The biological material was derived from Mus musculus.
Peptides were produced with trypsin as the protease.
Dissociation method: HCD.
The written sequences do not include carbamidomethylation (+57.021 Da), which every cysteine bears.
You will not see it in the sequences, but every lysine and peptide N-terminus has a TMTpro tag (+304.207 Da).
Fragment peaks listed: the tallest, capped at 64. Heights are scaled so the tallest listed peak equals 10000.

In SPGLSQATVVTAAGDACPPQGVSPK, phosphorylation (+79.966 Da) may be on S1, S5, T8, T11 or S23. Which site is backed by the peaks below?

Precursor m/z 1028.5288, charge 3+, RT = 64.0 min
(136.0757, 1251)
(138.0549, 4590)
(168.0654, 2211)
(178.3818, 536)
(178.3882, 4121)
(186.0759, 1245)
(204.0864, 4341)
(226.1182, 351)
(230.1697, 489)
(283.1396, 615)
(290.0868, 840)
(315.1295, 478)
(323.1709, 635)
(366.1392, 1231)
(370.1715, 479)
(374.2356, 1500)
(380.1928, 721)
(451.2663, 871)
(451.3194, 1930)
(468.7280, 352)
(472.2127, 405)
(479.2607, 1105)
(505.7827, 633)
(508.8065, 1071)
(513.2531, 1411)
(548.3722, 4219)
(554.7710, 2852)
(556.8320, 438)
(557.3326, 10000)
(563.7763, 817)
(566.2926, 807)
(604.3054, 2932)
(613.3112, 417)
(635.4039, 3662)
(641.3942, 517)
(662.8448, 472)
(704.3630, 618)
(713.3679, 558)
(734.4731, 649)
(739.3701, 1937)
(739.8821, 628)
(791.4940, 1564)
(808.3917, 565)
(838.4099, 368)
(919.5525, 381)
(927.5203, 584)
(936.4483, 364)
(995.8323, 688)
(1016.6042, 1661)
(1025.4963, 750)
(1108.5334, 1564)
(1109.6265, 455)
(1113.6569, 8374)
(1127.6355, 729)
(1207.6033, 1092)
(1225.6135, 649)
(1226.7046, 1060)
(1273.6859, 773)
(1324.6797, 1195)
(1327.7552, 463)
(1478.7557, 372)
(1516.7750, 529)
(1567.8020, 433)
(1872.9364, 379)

The site is S1, and the peptide is written S[Phospho]PGLSQATVVTAAGDACPPQGVSPK. The ions b1+ at 472.2127 and b4+ at 739.3701 fit S1 and not S5. Fits S1, not T8: b1+ at 472.2127, b4+ at 739.3701 and b7+ at 1025.4963. What is seen for b4+ at 739.3701, b7+ at 1025.4963 and b10+ at 1324.6797 fits S1 and does not fit T11.

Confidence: 99%
Ions assigned: 451.32 -> y1+, 548.37 -> y2+, 635.40 -> y3+, 734.47 -> y4+, 791.49 -> y5+, 919.55 -> y6+, 1016.60 -> y7+, 508.81 -> y7++, 1113.66 -> y8+, 557.33 -> y8++, 1273.69 -> y9+, 1516.78 -> y12+, 472.21 -> b1+, 739.37 -> b4+, 1025.50 -> b7+, 1225.61 -> b9+, 1324.68 -> b10+, 1567.80 -> b13+, 641.39 -> b4-H3PO4+, 808.39 -> b5-H2O+, 936.45 -> b6-H2O+, 927.52 -> b7-H3PO4+, 1108.53 -> b8-H2O+, 1127.64 -> b9-H3PO4+, 1207.60 -> b9-H2O+, 1226.70 -> b10-H3PO4+, 1327.76 -> b11-H3PO4+, 1478.76 -> b12-H2O+, 1872.94 -> b17-H3PO4+, 226.12 -> internal PQ, 283.14 -> internal PQG, 315.13 -> internal AAGD, 323.17 -> internal PPQ, 380.19 -> internal PPQG, 479.26 -> internal PPQGV, 566.29 -> internal PPQGVS